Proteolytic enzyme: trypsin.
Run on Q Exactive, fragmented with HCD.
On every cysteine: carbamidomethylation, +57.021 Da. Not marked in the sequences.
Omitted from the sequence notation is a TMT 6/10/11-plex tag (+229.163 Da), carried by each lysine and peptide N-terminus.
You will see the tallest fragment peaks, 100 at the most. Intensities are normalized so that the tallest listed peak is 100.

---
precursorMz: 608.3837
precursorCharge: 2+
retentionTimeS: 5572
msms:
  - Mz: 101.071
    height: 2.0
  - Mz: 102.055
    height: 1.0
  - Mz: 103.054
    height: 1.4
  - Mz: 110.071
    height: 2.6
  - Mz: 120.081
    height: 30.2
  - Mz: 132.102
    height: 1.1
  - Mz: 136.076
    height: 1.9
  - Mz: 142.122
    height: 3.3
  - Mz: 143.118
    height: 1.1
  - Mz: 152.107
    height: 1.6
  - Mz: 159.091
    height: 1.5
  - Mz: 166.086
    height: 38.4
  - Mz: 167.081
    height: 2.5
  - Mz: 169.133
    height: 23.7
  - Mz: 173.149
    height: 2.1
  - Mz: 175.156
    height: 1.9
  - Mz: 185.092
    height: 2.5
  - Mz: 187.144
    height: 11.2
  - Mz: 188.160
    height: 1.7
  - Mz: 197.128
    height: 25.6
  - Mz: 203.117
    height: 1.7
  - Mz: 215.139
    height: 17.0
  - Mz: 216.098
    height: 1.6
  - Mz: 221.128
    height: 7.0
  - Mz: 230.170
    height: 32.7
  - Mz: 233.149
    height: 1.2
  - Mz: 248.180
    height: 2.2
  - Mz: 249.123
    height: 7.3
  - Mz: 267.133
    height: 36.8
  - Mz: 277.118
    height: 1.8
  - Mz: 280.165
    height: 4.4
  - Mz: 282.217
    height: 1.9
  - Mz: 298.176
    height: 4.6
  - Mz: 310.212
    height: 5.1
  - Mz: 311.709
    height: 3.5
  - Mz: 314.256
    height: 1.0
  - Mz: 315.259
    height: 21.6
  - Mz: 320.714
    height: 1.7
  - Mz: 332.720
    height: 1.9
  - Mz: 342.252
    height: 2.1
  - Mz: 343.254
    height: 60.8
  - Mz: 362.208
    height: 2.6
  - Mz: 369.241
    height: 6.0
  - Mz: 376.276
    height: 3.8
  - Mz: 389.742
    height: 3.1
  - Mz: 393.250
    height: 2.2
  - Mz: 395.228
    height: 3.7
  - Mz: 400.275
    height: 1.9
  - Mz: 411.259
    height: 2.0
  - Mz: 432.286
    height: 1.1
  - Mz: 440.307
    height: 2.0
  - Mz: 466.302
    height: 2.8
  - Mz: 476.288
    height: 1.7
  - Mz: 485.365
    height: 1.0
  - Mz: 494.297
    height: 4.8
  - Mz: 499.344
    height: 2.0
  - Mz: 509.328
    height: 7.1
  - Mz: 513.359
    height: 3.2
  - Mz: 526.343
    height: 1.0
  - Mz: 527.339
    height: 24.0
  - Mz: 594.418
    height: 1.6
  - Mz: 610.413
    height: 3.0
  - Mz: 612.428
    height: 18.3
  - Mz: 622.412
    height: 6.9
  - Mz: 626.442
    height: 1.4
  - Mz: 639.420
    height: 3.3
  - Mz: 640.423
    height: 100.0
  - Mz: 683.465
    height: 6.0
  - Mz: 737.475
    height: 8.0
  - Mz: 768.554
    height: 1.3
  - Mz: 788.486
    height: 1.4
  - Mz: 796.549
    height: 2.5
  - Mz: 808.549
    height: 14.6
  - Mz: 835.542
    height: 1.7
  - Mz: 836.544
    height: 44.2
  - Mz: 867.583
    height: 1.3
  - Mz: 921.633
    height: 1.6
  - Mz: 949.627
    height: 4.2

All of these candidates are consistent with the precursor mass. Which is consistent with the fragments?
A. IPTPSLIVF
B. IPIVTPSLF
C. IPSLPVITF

Candidate C.

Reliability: very high
Peak annotations: 166.086: y1 +F; 267.133: y2 +T; 343.254: b1 +I; 440.307: b2 +P; 527.339: b3 +S; 640.423: b4 +L; 737.475: b5 +P; 836.544: b6 +V; 949.627: b7 +I; 249.123: y2-18; 362.208: y3-18; 509.328: b3-18; 622.412: b4-18; 315.259: a1; 499.344: a3; 612.428: a4; 808.549: a6; 921.633: a7; 167.081: PS-18 internal; 169.133: PV-28 internal; 185.092: PS internal; 187.144: IT-28 internal; 197.128: PV internal; 215.139: IT internal; 280.165: PSL-18 internal; 298.176: PSL internal; 310.212: LPV internal; 395.228: PSLP internal; 411.259: PVIT internal; 494.297: PSLPV internal; 120.081: immonium F; 230.170: whole tag